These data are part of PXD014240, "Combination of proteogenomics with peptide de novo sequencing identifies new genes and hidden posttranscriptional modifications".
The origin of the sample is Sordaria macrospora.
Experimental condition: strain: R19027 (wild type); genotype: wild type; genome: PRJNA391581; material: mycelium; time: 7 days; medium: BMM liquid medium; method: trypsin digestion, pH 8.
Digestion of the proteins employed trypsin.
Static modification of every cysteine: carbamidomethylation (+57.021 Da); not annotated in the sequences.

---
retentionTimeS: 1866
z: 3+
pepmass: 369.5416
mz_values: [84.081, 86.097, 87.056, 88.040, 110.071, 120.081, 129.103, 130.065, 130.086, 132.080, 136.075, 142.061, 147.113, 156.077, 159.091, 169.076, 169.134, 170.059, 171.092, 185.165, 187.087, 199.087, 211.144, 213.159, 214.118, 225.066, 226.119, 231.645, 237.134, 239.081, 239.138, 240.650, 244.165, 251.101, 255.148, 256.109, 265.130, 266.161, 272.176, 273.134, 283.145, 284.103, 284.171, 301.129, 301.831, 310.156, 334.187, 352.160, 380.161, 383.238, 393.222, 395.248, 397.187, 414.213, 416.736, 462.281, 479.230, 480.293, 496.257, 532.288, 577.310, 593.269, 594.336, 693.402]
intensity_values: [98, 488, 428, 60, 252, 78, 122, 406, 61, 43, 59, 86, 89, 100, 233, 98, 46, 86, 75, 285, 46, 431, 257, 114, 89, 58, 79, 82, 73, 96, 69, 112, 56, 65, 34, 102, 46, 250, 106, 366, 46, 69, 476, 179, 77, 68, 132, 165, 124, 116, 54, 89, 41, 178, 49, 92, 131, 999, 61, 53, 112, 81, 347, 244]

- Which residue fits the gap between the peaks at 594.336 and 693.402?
  A difference of 99.066 is observed; it matches valine (V), residue mass 99.068.

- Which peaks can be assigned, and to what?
  immonium K-NH3	84.081
immonium L/I	86.097
a1	87.056
immonium H	110.071
y1-H2O	129.103
y1-NH3	130.086
y1	147.113
immonium W	159.091
int. IV-CO	185.165
int. IV	213.159
int. VN	214.118
int. VH	237.134
y4++	240.650
y2-H2O	266.161
a2	273.134
b2-NH3	284.103
y2	284.171
b2	301.129
int. PVH	334.187
y3	383.238
b3-NH3	397.187
b3	414.213
y4-H2O	462.281
y4	480.293
b4-NH3	496.257
y5-NH3	577.310
y5	594.336
y6	693.402

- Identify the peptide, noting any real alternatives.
  NWIVNPVHK - very high

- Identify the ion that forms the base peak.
  Assignment for m/z 480.293: y4, i.e. the last 4 residues (PVHK), charge 1+.

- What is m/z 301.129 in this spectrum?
  The ion b2 gives the peak at m/z 301.129; it corresponds to the first 2 residues (NW), charge 1+.

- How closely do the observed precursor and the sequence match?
  m/z (calc) = 369.5417; error = -0.3 ppm.

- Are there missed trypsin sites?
  There are none.